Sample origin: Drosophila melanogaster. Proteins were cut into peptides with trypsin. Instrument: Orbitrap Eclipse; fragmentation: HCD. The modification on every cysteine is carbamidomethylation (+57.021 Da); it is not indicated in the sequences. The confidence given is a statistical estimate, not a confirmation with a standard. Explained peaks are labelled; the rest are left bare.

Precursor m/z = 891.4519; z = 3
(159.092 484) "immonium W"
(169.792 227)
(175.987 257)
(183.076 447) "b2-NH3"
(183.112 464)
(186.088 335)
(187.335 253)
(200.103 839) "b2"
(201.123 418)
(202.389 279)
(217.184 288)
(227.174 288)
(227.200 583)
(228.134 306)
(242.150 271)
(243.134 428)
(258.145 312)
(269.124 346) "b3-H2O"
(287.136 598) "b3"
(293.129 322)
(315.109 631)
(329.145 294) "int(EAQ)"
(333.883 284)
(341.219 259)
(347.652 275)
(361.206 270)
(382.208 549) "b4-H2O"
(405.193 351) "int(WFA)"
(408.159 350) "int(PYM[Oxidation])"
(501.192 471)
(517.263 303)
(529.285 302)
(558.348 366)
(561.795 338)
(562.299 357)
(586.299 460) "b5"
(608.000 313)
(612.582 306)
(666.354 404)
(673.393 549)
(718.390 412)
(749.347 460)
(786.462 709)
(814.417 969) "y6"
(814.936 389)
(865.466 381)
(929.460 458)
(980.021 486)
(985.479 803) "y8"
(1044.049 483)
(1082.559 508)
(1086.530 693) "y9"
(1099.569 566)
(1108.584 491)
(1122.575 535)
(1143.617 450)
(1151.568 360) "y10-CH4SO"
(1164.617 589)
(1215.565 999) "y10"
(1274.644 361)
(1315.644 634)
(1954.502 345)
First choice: AQSLWFAIIEAQVETGNPYM[Oxidation]LFK (probable, 90%)
Chemical formula: C125H186N28O35S; Error: -0.7 ppm; Bonds covered: 7 of 22; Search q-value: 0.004; Species: Drosophila melanogaster; Precursor neutral mass: 2671.334 Da; Stretches of unproven order: A1-Q2, L4-W5, F6-V13, G16-N17, P18-K23